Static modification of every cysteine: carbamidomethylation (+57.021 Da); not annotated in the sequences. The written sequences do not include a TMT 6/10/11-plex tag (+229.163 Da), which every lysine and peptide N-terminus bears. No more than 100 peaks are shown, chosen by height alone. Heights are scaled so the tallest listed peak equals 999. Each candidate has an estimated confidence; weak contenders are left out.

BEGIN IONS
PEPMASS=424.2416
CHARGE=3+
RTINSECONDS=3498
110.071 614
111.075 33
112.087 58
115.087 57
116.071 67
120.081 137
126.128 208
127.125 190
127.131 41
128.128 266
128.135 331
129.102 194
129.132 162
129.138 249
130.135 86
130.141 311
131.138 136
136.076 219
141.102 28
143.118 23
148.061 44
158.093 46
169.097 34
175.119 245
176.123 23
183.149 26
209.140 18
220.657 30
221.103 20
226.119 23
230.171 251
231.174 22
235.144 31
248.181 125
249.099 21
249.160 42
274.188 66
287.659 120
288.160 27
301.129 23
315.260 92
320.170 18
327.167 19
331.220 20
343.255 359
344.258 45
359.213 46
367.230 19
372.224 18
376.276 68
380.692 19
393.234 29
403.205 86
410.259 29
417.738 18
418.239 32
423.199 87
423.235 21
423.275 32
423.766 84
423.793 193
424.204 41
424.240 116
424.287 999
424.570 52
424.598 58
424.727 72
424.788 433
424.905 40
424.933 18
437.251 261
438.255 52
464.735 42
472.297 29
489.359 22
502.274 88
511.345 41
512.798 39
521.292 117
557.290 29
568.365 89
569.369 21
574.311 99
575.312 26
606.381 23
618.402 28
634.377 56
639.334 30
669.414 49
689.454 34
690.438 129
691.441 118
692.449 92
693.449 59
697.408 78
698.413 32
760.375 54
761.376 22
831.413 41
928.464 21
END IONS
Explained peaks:
  175.119 y1
  274.188 y2
  437.251 y3
  574.311 y4
  287.659 y4^2
  760.375 y6
  380.692 y6^2
  831.413 y7
  928.464 y8
  464.735 y8^2
  343.255 b1
  511.345 b3
  568.365 b4
  697.408 b5
  417.738 b6^2
  158.093 y1-NH3
  315.260 a1
  669.414 a5
  418.239 precursor-H2O^3
  424.240 precursor^3
  141.102 PA-CO internal
  169.097 PA internal
  226.119 PAG internal
  301.129 HY internal
  110.071 imm H
  112.087 imm R-NH3
  136.076 imm Y
  230.171 whole tag
  126.128 reporter ion
  127.125 reporter ion
  127.131 reporter ion
  128.128 reporter ion
  128.135 reporter ion
  129.132 reporter ion
  129.138 reporter ion
  130.135 reporter ion
  130.141 reporter ion
  131.138 reporter ion
  111.075 imm H+i
  176.123 y1+i
  231.174 whole tag+i
  288.160 y4^2+i
  344.258 b1+i
  424.570 precursor^3+i
  438.255 y3+i
  569.369 b4+i
  575.312 y4+i
  698.413 b5+i
  761.376 y6+i
Potential peptides:
1) IPAGEHYVR (confidence 99%)
Modifications: only the fixed ones | Formula: C55[13C]4H92N15[15N]O15 | Calculated mass: 1269.7033 Da | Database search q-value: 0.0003 | Source protein: NAD(P)H-quinone oxidoreductase subunit H (ndhH, Q31ME6) | Position in protein: 322-330 | Taxon: Synechococcus elongatus
Apparently also in the isolation window: YQIHVGGNR [z=3] - y4 403.205, y5 502.274, b2 521.292, b3 634.377, y6 639.334

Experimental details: Taxon: Synechococcus elongatus PCC 7942 = FACHB-805. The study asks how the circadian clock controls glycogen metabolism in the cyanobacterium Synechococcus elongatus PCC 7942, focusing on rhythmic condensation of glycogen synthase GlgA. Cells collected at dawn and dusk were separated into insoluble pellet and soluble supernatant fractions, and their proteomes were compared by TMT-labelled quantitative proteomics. Pellet and supernatant proteins chloroform-methanol extracted, trypsin digested, TMT labelled and fractionated; nano C18 Reprosil column, 180 min ACN gradient, Orbitrap Fusion Lumos DDA top20 HCD. Recorded for this sample: strain: PCC 7942; time: dawn; extract: insoluble pellet fraction. Proteins were subjected to digestion with trypsin. The measurements used Orbitrap Fusion Lumos as the mass spectrometer and HCD for fragmentation.